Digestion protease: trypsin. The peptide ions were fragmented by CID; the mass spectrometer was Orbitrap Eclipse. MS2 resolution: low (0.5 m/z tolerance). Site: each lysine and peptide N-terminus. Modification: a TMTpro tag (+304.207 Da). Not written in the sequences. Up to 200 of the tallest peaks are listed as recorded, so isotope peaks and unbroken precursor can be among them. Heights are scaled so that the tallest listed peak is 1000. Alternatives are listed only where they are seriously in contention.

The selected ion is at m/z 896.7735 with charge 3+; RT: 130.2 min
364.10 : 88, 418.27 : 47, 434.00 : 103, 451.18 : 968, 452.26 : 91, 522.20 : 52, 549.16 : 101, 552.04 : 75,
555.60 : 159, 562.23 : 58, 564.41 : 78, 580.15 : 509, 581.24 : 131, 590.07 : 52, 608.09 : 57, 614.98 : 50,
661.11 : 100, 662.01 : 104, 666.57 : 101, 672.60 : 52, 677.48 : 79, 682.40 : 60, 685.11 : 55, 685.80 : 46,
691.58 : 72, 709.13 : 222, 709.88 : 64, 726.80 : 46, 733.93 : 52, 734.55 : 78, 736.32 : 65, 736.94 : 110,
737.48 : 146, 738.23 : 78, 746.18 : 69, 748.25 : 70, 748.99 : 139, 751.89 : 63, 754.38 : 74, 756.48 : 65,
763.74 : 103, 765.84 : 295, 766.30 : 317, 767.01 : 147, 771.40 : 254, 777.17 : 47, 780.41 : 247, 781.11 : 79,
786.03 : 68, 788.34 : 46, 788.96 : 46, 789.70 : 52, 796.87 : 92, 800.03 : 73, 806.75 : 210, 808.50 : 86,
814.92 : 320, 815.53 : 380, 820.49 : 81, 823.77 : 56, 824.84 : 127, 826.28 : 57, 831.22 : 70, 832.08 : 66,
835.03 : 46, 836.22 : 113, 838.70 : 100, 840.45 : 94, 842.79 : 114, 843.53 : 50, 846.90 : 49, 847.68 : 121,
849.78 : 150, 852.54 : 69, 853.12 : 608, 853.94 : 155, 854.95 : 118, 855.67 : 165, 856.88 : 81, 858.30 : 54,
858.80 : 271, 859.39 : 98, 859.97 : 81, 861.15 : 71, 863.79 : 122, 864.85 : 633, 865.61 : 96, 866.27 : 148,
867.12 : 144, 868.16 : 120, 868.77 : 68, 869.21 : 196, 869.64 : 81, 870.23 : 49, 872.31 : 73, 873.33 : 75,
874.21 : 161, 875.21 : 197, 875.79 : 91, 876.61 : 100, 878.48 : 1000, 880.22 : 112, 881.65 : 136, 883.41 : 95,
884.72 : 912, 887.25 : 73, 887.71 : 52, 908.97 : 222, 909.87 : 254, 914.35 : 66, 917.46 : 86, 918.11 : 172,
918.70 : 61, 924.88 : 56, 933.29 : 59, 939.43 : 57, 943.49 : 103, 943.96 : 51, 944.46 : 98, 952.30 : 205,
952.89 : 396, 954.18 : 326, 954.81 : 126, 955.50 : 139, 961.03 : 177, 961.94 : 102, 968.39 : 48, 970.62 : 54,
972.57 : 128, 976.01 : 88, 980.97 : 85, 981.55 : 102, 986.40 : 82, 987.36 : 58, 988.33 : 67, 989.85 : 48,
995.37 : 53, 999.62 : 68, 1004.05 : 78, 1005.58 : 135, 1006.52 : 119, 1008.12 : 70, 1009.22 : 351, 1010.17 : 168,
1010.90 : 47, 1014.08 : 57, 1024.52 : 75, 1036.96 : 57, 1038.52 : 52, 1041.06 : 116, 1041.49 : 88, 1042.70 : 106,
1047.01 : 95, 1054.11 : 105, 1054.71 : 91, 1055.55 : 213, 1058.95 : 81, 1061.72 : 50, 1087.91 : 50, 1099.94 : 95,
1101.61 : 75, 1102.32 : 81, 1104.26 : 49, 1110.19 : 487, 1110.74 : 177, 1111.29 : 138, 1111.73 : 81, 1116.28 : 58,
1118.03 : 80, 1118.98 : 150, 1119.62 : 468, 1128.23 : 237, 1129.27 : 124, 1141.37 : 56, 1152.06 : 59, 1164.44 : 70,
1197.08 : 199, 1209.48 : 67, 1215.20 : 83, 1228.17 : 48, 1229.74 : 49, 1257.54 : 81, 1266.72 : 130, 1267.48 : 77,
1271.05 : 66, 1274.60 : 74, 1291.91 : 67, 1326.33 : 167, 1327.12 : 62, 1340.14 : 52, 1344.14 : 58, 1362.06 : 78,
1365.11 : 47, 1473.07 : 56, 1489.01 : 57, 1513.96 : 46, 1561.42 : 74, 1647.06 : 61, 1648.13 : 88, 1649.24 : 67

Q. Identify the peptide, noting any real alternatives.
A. EDLSFLTSEM(ox)SSSTSGEEK [firm, 99%]

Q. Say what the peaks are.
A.
434.00 → b1
451.18 → y1
452.26 → y1 M+1
580.15 → y2
581.24 → y2 M+1
608.09 → y9++
662.01 → b3
709.13 → y3
746.18 → y11++
766.30 → y4
789.70 → y12++
853.12 → y5
853.94 → y5 M+1
858.80 → b13-H2O++
918.11 → b14++
952.89 → b15-H2O++
954.18 → y6
1009.22 → b6
1010.17 → b6 M+1
1054.71 → b17++
1110.19 → b18-H2O++ or b7
1119.62 → b18++
1128.23 → y8
1129.27 → y8 M+1
1326.33 → b9

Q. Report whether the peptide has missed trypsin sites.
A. No.

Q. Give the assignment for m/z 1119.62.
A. Identity of m/z 1119.62: b18++ - the first 18 residues (EDLSFLTSEMSSSTSGEE), charge 2+.